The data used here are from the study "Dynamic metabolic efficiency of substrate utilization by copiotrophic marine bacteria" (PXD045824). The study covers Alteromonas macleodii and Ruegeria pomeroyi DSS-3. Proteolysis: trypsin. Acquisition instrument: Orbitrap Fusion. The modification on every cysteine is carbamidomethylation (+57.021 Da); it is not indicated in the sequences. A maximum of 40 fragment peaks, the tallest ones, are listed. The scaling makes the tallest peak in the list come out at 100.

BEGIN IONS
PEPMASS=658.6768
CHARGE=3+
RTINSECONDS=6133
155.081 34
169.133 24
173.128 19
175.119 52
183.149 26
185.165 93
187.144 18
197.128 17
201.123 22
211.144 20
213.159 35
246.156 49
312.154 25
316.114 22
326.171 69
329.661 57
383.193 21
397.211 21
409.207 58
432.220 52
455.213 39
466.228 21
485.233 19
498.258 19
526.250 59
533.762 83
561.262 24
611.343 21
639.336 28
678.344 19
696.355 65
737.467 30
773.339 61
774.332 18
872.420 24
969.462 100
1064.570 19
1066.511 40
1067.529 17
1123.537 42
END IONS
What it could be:
1) LVPLDEALGPPVDPEGEAR - high
Chemical formula: C87H140N22O30 | Calculated monoisotopic mass: 1973.0106 Da | Error: -1.0 ppm | Share of listed intensity explained: 76% | Bonds covered: 10 of 18 | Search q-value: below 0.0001 | From protein: Uncharacterized protein (SPO1735, Q5LSN2) | Taxon: Ruegeria pomeroyi | Neutral mass: 1973.009 Da
Annotation: 155.081 = int GP; 169.133 = int VP-CO; 175.119 = y1; 183.149 = int PL-CO; 185.165 = a2; 197.128 = int VP; 211.144 = int PL; 213.159 = b2; 246.156 = y2; 312.154 = int PVD; 316.114 = int DEA; 326.171 = int PLD; 329.661 = y6++; 409.207 = int PPVD; 432.220 = y4; 455.213 = int PLDE; 485.233 = y9++; 526.250 = int PLDEA; 533.762 = y10++; 561.262 = y5; 639.336 = int PLDEAL; 773.339 = y7; 969.462 = y9; 1066.511 = y10; 1123.537 = y11